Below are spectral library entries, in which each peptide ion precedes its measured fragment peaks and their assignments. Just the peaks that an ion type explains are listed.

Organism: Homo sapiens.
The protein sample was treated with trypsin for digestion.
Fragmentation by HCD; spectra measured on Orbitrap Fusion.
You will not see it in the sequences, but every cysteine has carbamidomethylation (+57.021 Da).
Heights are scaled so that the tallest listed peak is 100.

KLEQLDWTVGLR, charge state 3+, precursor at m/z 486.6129
> 101.072; 13 [immonium Q]
> 159.092; 70 [immonium W]
> 175.120; 64 [y1]
> 288.205; 20 [y2]
> 345.226; 92 [y3]
> 444.295; 100 [y4]
> 499.289; 15 [b4]
> 545.342; 73 [y5]
ID confidence: firm

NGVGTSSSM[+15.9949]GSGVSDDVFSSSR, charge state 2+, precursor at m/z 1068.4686
> 172.072; 27 [b2]
> 175.120; 10 [y1]
> 243.148; 7 [a3]
> 262.152; 12 [y2]
> 271.141; 35 [b3]
> 328.162; 5 [b4]
> 349.185; 22 [y3]
> 411.197; 6 [b5-H2O]
> 412.185; 7 [b5-NH3]
> 436.218; 45 [y4]
> 498.229; 6 [b6-H2O]
> 499.214; 6 [b6-NH3]
> 583.286; 58 [y5]
> 682.357; 29 [y6]
> 797.383; 29 [y7]
> 912.408; 21 [y8]
> 924.386; 6 [y19-H2O++]
> 933.391; 6 [y19++]
> 999.442; 100 [y9]
> 1011.442; 7 [y21++]
> 1036.465; 10 [prec-CH4SO++]
> 1098.509; 18 [y10]
> 1155.532; 57 [y11]
> 1242.567; 25 [y12]
> 1281.574; 7 [y13-H2O]
> 1299.587; 81 [y13]
> 1382.622; 15 [y14-CH4SO]
> 1446.620; 23 [y14]
> 1533.654; 32 [y15]
> 1535.622; 8 [b17-H2O]
> 1620.682; 32 [y16]
> 1707.719; 30 [y17]
> 1801.784; 17 [y19-CH4SO]
> 1865.799; 30 [y19]
ID confidence: firm